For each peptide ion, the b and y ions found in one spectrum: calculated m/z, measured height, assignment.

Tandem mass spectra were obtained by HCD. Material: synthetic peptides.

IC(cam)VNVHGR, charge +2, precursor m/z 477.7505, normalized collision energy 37
175.119 ... 72.0 [y1]
232.140 ... 26.0 [y2]
274.122 ... 38.0 [b2]
369.199 ... 50.0 [y3]
421.208 ... 7.0 [y7++]
468.268 ... 26.0 [y4]
582.311 ... 96.0 [y5]
586.302 ... 41.0 [b5]
681.379 ... 100.0 [y6]
841.410 ... 81.0 [y7]

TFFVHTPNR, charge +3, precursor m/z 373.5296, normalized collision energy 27
175.119 ... 12.5 [y1]
193.611 ... 3.1 [y3++]
244.135 ... 2.1 [y4++]
249.123 ... 13.5 [b2]
289.162 ... 3.1 [y2]
312.664 ... 100.0 [y5++]
316.663 ... 1.0 [b5++]
362.198 ... 24.0 [y6++]
367.187 ... 3.1 [b6++]
386.215 ... 65.6 [y3]
396.192 ... 3.1 [b3]
435.733 ... 42.7 [y7++]
487.262 ... 63.5 [y4]
509.267 ... 21.9 [y8++]
624.321 ... 56.2 [y5]
632.319 ... 2.1 [b5]
723.390 ... 12.5 [y6]

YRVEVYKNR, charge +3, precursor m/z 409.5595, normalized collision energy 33
175.119 ... 15.0 [y1]
209.132 ... 3.0 [y3++]
274.645 ... 9.0 [b4++]
289.162 ... 33.0 [y2]
290.664 ... 14.0 [y4++]
320.172 ... 14.0 [b2]
340.198 ... 5.0 [y5++]
417.257 ... 76.0 [y3]
419.240 ... 12.0 [b3]
454.253 ... 2.0 [y7++]
532.304 ... 4.0 [y8++]
548.283 ... 100.0 [b4]
580.320 ... 63.0 [y4]
647.351 ... 43.0 [b5]
679.389 ... 8.0 [y5]
808.431 ... 1.0 [y6]
810.414 ... 7.0 [b6]

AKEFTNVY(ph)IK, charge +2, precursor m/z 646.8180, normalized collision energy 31
147.113 ... 27.0 [y1]
200.139 ... 84.0 [b2]
260.197 ... 20.0 [y2]
329.182 ... 53.0 [b3]
476.250 ... 13.0 [b4]
503.227 ... 79.0 [y3]
517.223 ... 4.0 [b8++]
577.298 ... 6.0 [b5]
602.295 ... 34.0 [y4]
611.299 ... 55.0 [y9++]
691.341 ... 4.0 [b6]
716.338 ... 41.0 [y5]
790.409 ... 15.0 [b7]
817.386 ... 72.0 [y6]
964.454 ... 100.0 [y7]
1033.439 ... 15.0 [b8]
1093.497 ... 90.0 [y8]
1146.523 ... 9.0 [b9]

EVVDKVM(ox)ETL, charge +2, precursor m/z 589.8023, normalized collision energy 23
132.102 ... 25.0 [y1]
229.118 ... 51.0 [b2]
233.150 ... 39.0 [y2]
328.187 ... 6.0 [b3]
362.192 ... 9.0 [y3]
443.214 ... 2.0 [b4]
473.731 ... 4.0 [b8++]
475.747 ... 23.0 [y8++]
509.228 ... 12.0 [y4]
524.255 ... 19.0 [b9++]
525.281 ... 2.0 [y9++]
571.309 ... 4.0 [b5]
608.296 ... 6.0 [y5]
670.377 ... 5.0 [b6]
736.391 ... 10.0 [y6]
817.412 ... 10.0 [b7]
851.418 ... 55.0 [y7]
946.455 ... 17.0 [b8]
950.486 ... 100.0 [y8]
1047.503 ... 7.0 [b9]

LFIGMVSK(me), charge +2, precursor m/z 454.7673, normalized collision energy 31
161.128 ... 4.0 [y1]
248.160 ... 16.0 [y2]
261.160 ... 31.0 [b2]
347.229 ... 8.0 [y3]
478.269 ... 6.0 [y4]
535.291 ... 63.0 [y5]
648.375 ... 100.0 [y6]
795.443 ... 26.0 [y7]

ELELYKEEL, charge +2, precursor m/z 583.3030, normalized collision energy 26
132.102 ... 41.0 [y1]
243.134 ... 61.0 [b2]
261.145 ... 3.0 [y2]
341.176 ... 2.0 [y5++]
372.177 ... 27.0 [b3]
390.187 ... 4.0 [y3]
397.718 ... 5.0 [y6++]
453.234 ... 1.0 [b7++]
462.240 ... 2.0 [y7++]
485.261 ... 4.0 [b4]
517.756 ... 2.0 [b8++]
518.282 ... 64.0 [y4]
518.782 ... 2.0 [y8++]
648.324 ... 3.0 [b5]
681.345 ... 100.0 [y5]
776.419 ... 6.0 [b6]
794.429 ... 59.0 [y6]
905.461 ... 24.0 [b7]
923.472 ... 65.0 [y7]
1034.504 ... 15.0 [b8]
1036.556 ... 7.0 [y8]